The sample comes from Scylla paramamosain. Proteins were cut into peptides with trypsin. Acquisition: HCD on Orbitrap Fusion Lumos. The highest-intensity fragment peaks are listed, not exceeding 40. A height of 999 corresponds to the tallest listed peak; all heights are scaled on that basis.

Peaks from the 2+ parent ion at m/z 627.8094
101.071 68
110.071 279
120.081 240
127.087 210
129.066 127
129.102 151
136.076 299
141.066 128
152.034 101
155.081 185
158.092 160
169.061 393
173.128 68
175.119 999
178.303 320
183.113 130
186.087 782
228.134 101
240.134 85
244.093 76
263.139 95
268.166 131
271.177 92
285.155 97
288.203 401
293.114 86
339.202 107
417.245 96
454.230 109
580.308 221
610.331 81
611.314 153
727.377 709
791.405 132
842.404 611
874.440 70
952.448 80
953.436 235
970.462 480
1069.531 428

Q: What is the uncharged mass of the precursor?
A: M = (m/z − 1.00728) × 2 = 1253.604 Da.

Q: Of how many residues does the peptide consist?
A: It has 10 residues.

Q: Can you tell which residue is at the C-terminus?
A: Arginine, i.e. R.

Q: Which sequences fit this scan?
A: GQVQDFYELR
Confidence: 99%

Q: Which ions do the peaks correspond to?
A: y1 175.12 | b2 186.09 | y5 727.38 | y6 842.40 | y7 970.46 | y8 1069.53 | y2 288.20 | b2-NH3 169.06 | imm Y 136.08 | imm F 120.08 | y7-NH3 953.44 | y4 580.31 | a2 158.09 | QV internal 228.13 | b3 285.16 | y3 417.25 | y2-NH3 271.18 | YE internal 293.11 | y7-H2O 952.45 | QD internal 244.09 | imm Q 101.07

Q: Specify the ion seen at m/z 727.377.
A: m/z 727.377 = y5; the last 5 residues (FYELR), charge 1+.

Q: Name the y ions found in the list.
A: y1, y2, y3, y4, y5, y6, y7 and y8.

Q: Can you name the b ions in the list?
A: b2 and b3.

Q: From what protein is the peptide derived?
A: Calpain-B (O3P69_006344, A0AAW0U279), residues 523 to 532.